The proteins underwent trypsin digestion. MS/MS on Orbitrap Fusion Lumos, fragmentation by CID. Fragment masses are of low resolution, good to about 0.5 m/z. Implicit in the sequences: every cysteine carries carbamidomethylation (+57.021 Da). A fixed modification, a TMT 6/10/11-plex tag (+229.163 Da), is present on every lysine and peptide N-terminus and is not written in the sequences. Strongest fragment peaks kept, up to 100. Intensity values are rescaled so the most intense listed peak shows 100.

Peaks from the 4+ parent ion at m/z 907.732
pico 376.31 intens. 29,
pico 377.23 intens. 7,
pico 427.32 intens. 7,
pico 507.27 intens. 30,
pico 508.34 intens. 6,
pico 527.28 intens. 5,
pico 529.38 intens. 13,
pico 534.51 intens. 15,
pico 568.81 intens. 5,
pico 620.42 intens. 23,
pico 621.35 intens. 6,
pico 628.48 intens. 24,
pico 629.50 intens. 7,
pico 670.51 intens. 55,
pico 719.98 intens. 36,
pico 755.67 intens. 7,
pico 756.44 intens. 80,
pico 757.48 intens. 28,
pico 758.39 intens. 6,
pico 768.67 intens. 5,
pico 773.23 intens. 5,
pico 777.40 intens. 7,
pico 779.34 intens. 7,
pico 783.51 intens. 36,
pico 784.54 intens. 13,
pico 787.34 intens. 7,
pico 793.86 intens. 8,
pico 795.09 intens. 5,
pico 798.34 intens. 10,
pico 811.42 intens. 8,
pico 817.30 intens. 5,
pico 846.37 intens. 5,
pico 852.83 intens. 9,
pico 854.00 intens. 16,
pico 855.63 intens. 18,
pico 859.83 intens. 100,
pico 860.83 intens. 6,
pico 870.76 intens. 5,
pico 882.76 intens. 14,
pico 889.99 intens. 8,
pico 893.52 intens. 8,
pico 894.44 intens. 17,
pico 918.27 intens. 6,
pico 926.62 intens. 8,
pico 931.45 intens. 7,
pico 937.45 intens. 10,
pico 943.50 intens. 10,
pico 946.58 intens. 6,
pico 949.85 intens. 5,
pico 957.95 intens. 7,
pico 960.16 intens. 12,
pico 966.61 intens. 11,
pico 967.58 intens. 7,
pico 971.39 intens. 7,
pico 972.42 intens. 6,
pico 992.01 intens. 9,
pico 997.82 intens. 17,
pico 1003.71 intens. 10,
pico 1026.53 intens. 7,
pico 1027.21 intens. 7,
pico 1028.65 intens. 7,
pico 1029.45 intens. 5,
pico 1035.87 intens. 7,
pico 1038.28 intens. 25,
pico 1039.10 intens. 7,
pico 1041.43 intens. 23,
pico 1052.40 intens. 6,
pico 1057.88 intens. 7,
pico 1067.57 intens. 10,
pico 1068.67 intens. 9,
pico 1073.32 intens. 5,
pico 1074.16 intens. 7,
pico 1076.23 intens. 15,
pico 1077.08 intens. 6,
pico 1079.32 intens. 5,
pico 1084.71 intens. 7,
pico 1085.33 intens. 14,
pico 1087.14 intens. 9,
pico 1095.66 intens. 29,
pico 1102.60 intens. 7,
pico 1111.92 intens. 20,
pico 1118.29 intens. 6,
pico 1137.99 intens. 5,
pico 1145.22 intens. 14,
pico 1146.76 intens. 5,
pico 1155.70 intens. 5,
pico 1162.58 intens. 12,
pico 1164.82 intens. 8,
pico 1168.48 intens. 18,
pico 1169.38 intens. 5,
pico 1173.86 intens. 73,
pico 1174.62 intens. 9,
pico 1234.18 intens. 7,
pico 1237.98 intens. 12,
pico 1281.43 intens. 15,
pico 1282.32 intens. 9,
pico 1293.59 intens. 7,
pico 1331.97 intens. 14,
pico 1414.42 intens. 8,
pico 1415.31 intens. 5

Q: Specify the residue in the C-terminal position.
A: It is lysine (K).

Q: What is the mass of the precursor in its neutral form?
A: 3626.899 Da; that is (m/z − 1.00728) times 4.

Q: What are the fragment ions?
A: 376.31 (y1), 377.23 (y1 iso1), 507.27 (y2), 508.34 (y2 iso1), 529.38 (b3), 534.51 (b8++), 620.42 (y3), 621.35 (y3 iso1), 628.48 (b4), 629.50 (b4 iso1), 670.51 (b11++), 719.98 (b12++), 756.44 (b5), 757.48 (b5 iso1), 783.51 (y4), 784.54 (y4 iso1), 855.63 (b15++), 946.58 (y5), 960.16 (y14++), 966.61 (b7), 967.58 (b7 iso1), 1026.53 (b18++), 1038.28 (y16++), 1067.57 (b8), 1068.67 (b8 iso1), 1076.23 (b19++), 1095.66 (y17++), 1111.92 (b20++), 1145.22 (y18++), 1162.58 (y7), 1168.48 (b21++), 1173.86 (y19++), 1237.98 (y20++), 1281.43 (y21++), 1293.59 (y8), 1331.97 (y22++)

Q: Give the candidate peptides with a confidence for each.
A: DALVQPLTSQGVDGVQDVVALMDTYYLMK (very high, 99%)

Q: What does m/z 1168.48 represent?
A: mz=1168.48; ion=b21++; description=the first 21 residues (DALVQPLTSQGVDGVQDVVAL), charge 2+

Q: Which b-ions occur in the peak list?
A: b3, b4, b5, b7, b8, b11, b12, b15, b18, b19, b20 and b21.

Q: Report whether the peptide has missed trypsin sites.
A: None.

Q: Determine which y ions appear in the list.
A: y1, y2, y3, y4, y5, y7, y8, y14, y16, y17, y18, y19, y20, y21 and y22.